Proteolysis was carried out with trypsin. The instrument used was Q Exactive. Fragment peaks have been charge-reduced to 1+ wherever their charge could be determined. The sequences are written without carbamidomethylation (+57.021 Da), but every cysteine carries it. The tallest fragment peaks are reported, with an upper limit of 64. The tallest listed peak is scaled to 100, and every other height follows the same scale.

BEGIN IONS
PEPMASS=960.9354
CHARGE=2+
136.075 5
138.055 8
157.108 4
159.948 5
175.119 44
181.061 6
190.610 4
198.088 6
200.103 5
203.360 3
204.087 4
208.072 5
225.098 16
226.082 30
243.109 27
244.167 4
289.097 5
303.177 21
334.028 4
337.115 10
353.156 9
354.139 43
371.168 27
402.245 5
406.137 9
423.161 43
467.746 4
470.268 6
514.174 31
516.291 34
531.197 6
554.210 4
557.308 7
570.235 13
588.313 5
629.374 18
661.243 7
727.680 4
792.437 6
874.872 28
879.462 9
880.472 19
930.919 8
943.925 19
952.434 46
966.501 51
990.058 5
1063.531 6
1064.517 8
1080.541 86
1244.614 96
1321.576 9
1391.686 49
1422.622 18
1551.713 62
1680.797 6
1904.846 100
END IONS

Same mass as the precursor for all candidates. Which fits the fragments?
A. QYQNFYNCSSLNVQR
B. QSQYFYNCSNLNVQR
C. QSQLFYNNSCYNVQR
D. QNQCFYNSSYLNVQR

D.

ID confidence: 0.99
Ions assigned:
ion	m/z
y1	175.119
y2	303.177
y3	402.245
y4	516.291
y5	629.374
y6	792.437
y7	879.462
y8	966.501
y9	1080.541
b2	243.109
b3	371.168
b4	531.197
y1-H2O	157.108
b2-H2O	225.098
b2-NH3	226.082
b3-H2O	353.156
b3-NH3	354.139
b4-NH3	514.174
b5-NH3	661.243
int. QC	289.097
imm. Y	136.075